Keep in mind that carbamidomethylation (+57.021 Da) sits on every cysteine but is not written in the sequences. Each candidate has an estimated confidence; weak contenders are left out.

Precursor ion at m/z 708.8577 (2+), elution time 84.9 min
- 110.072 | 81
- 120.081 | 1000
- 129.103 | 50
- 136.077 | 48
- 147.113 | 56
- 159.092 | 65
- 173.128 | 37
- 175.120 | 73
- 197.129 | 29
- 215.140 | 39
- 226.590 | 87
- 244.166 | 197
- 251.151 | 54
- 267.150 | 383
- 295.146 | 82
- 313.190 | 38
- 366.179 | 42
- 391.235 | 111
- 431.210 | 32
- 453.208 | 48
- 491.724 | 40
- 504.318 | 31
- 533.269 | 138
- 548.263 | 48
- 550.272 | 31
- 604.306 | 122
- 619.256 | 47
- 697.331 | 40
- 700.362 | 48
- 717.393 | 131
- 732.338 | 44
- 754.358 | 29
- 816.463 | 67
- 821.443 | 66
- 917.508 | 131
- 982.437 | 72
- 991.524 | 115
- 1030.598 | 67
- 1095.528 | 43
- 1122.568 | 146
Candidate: FFSDVWMLFPK (0.99)
PTMs: none; Formula: C72H97N13O15S; Calculated monoisotopic mass: 1415.6948 Da; Precursor error: +4.3 ppm; Intensity explained: 55%; Bond coverage: 6 of 10; Order taken from the database: S3-V5, W6-M7
Annotated peaks:
- 110.072 | 81 (unassigned)
- 120.081 | 1000 (imm(F))
- 129.103 | 50 (y1-H2O)
- 136.077 | 48 (unassigned)
- 147.113 | 56 (y1)
- 159.092 | 65 (imm(W))
- 173.128 | 37 (unassigned)
- 175.120 | 73 (unassigned)
- 197.129 | 29 (unassigned)
- 215.140 | 39 (unassigned)
- 226.590 | 87 (unassigned)
- 244.166 | 197 (y2)
- 251.151 | 54 (unassigned)
- 267.150 | 383 (a2)
- 295.146 | 82 (b2)
- 313.190 | 38 (unassigned)
- 366.179 | 42 (unassigned)
- 391.235 | 111 (y3)
- 431.210 | 32 (int(WML))
- 453.208 | 48 (unassigned)
- 491.724 | 40 (unassigned)
- 504.318 | 31 (y4)
- 533.269 | 138 (unassigned)
- 548.263 | 48 (unassigned)
- 550.272 | 31 (unassigned)
- 604.306 | 122 (unassigned)
- 619.256 | 47 (unassigned)
- 697.331 | 40 (unassigned)
- 700.362 | 48 (unassigned)
- 717.393 | 131 (unassigned)
- 732.338 | 44 (unassigned)
- 754.358 | 29 (unassigned)
- 816.463 | 67 (unassigned)
- 821.443 | 66 (y6)
- 917.508 | 131 (unassigned)
- 982.437 | 72 (unassigned)
- 991.524 | 115 (unassigned)
- 1030.598 | 67 (unassigned)
- 1095.528 | 43 (unassigned)
- 1122.568 | 146 (y9)
Probable co-eluting peptide: HLSDPFGNNLLTVIAGTAER [z=3] - 175.120 = y1, 251.151 = b2, 453.208 = b4, 533.269 = y5, 604.306 = y6, 697.331 = b6, 717.393 = y7, 754.358 = b7, 816.463 = y8, 917.508 = y9, 982.437 = b9, 1030.598 = y10, 1095.528 = b10

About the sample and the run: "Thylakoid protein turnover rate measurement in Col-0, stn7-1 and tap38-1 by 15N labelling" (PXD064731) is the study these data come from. Sample: Arabidopsis thaliana. Sample details: strain: Col-0; genotype: wild type; treatment: 15N metabolic labelling. Peptides were generated by digestion with trypsin. Run on Orbitrap Exploris 240, fragmented with HCD.